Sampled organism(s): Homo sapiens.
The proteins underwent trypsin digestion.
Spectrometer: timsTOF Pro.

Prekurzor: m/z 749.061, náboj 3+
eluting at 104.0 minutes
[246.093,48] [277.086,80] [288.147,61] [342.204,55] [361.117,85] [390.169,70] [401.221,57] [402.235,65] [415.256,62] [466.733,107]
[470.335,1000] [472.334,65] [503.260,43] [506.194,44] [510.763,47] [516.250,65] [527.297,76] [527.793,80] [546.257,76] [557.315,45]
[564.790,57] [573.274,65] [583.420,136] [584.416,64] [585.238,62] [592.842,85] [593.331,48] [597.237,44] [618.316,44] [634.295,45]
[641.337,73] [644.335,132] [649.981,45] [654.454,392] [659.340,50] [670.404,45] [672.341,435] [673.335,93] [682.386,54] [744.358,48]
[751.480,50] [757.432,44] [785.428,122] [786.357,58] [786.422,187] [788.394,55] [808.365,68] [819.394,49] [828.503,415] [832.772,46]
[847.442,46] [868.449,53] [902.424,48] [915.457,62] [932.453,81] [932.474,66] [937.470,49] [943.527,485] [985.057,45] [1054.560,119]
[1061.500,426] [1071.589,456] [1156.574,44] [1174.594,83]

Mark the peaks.
246.093: int. C(pam)A; 277.086: int. M(ox)E; 361.117: int. DC(pam)A; 390.169: int. LM(ox)E; 401.221: b4; 470.335: y4; 516.250: b5; 527.297: y9-H2O²⁺; 527.793: y9-NH3²⁺; 573.274: b6; 583.420: y5; 592.842: y10²⁺; 654.454: y6; 672.341: b7; 757.432: a8; 785.428: b8; 828.503: y7; 932.453: b9; 943.527: y8; 1054.560: y9-NH3; 1061.500: b10; 1071.589: y9; 1156.574: b11-H2O; 1174.594: b11

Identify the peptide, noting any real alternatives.
MGVLDGVLM(ox)ELQDC(pam)ALPLLK [0.99]

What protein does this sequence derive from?
Malate dehydrogenase, cytoplasmic (MDH1, P40925), residues 47 to 66.

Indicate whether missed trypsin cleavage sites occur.
Missed sites: 0.

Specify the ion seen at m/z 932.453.
m/z 932.453 is labelled b9, which refers to the first 9 residues (MGVLDGVLM), charge 1+.

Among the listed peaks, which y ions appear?
y4, y5, y6, y7, y8, y9 and y10.